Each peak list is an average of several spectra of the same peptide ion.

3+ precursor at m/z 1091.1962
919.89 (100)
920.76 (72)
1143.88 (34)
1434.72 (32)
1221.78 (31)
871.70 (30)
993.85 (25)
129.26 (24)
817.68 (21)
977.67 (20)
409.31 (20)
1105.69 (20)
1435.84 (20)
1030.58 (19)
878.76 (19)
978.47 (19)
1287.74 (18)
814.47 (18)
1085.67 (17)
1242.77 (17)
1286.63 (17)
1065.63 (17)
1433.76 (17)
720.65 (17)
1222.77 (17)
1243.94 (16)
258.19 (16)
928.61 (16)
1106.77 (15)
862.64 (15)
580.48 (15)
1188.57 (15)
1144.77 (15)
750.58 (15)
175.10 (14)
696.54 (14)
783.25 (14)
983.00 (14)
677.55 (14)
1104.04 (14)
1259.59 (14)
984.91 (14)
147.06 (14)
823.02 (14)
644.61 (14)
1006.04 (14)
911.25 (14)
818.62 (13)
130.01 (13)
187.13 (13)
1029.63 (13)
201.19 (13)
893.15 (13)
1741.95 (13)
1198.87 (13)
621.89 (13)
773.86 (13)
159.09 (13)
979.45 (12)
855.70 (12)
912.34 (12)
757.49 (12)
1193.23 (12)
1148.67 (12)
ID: WASNAFHNMQVFPPGSGTVHQ(deam)VNLEYLAR (low); alternatively WASNAFHNMQ(deam)VFPPGSGTVHQVNLEYLAR (very low); alternatively WASNAFHN(deam)MQVFPPGSGTVHQVNLEYLAR (very low); alternatively WASNAFHNMQVFPPGSGTVHQVN(deam)LEYLAR (very low)
Same sequence; the site is what is uncertain.
Peak annotations (top candidate): 175.10 y1; 258.19 b2; 677.55 b6; 814.47 b7 or b14^2; 823.02 y15^2; 862.64 y16-H2O^2; 871.70 y16^2; 911.25 y17-H2O^2; 919.89 y17^2; 928.61 b8; 977.67 y8; 993.85 y18^2; 1029.63 y28^3; 1085.67 p-H2O^3; 1286.63 b11; 1433.76 b12; 1741.95 y16

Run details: Organism: Zea mays. These are HCD spectra. Fragments were measured at unit resolution, so match them within 0.5 m/z.